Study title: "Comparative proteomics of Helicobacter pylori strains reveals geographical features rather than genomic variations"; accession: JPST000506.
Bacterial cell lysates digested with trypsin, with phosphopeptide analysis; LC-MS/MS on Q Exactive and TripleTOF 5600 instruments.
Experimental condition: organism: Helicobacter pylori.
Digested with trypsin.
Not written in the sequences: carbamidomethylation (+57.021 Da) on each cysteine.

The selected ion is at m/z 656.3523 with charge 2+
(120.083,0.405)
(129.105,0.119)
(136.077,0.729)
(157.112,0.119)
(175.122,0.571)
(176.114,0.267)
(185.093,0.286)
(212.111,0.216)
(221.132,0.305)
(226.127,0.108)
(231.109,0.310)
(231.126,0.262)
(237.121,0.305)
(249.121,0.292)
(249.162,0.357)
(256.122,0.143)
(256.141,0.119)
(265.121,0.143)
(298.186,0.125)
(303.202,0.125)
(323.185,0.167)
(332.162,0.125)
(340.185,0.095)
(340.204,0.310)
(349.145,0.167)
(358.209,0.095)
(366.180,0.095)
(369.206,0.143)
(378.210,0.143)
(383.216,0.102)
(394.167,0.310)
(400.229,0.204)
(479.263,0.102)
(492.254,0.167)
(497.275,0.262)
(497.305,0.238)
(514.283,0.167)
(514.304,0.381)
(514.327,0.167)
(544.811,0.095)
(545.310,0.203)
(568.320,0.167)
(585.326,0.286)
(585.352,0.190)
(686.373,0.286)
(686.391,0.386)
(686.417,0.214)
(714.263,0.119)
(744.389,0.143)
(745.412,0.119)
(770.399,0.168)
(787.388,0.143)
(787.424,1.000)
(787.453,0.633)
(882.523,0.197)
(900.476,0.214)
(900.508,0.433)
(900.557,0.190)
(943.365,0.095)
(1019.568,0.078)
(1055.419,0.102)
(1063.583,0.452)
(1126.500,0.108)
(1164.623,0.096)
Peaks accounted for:
175.12 y1 +R
514.30 y4 +PNK
585.35 y5 +A
686.39 y6 +T
787.45 y7 +T
900.51 y8 +L
1063.58 y9 +Y
1164.62 y10 +T
249.12 b2 +FT
400.23 y3-NH3
497.28 y4-NH3
568.32 y5-NH3
770.40 y7-NH3
882.52 y8-H2O
231.11 b2-H2O
394.17 b3-H2O
221.13 a2
120.08 F immonium
136.08 Y immonium
Top candidate: FTYLTTAPNKR 99%
Modifications: none | Bond coverage: 8 of 10 | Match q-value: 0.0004 | Measured neutral mass: 1310.690 Da | Stretches of unproven order: P8-K10